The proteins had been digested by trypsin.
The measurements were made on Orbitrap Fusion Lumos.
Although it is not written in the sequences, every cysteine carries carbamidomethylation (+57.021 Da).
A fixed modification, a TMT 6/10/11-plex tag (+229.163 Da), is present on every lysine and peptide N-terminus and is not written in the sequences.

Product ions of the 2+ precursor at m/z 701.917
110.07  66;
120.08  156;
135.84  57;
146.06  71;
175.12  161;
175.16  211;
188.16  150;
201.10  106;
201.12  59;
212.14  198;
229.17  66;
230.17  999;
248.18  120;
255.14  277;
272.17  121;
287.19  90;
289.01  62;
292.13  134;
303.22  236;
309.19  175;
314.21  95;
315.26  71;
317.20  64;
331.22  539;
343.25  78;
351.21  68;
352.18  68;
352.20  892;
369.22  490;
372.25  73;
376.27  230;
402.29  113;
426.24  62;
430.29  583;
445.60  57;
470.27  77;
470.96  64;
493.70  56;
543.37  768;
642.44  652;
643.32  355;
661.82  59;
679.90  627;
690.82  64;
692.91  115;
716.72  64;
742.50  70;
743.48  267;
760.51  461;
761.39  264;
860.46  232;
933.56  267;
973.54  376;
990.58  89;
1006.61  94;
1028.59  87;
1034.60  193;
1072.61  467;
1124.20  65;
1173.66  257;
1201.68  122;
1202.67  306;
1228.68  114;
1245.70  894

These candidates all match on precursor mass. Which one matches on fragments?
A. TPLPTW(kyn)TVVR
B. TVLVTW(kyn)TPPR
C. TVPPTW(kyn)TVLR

Candidate B.

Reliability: 90%
Annotated peaks: {"y1": 175.12, "int VT": 201.12, "whole tag": 230.17, "y2-NH3": 255.14, "y2": 272.17, "int TW(kyn)": 292.13, "a1": 303.22, "int LVT": 314.21, "b1": 331.22, "y3-H2O": 351.21, "y3-NH3": 352.20, "y3": 369.22, "a2": 402.29, "b2": 430.29, "y4": 470.27, "b3": 543.37, "b4": 642.44, "y5-NH3": 643.32, "prec-H2O++": 692.91, "b5": 743.48, "y6": 761.39, "y7": 860.46, "b6": 933.56, "y8": 973.54, "a7": 1006.61, "b7": 1034.60, "y9": 1072.61}